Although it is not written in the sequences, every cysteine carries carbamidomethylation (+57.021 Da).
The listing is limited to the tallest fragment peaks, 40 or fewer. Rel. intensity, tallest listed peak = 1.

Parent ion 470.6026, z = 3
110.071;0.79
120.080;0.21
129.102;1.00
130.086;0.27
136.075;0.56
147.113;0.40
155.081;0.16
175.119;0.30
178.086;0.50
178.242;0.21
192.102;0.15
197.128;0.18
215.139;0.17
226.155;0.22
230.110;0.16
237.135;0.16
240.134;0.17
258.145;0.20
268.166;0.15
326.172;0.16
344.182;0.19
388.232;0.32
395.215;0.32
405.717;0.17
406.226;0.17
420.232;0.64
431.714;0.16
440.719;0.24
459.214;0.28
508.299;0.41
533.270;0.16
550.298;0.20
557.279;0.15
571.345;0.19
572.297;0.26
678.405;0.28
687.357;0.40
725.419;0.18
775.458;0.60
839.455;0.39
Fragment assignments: {"y1": 175.12, "y3": 459.21, "y3++": 230.11, "y4": 572.30, "y7": 839.46, "y7++": 420.23, "b2": 258.15, "b5": 571.35, "b7": 725.42, "y3-CH4SO": 395.22, "y4-CH4SO": 508.30, "y6-CH4SO": 678.41, "y7-CH4SO": 775.46, "y7-CH4SO++": 388.23, "b2-H2O": 240.13, "internal PGI": 268.17, "internal EIT-H2O": 326.17, "internal EIT": 344.18, "H immonium": 110.07}
Top hit: KEITVPGILHM[Oxidation]R
Estimated confidence: 99%
Modified residues: oxidation on M11
Calculated monoisotopic mass: 1408.7861 Da
Precursor error: -0.1 ppm
Matched intensity: 51%
Backbone bonds with an ion: 6 of 11
Precursor neutral mass: 1408.786 Da

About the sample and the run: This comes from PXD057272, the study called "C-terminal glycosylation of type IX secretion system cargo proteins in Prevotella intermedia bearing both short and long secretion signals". Organism: Prevotella intermedia ATCC 25611 = DSM 20706. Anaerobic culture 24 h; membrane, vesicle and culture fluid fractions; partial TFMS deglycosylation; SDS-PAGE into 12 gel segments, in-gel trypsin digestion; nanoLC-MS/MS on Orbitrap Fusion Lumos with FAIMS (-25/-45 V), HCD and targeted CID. Experimental condition: strain: ATCC 25611; medium: brain-heart infusion and tryptic soy broth with hemin, vitamin K and cysteine; time: 24 h growth. Proteins were subjected to digestion with trypsin. Instrument used: Orbitrap Fusion Lumos.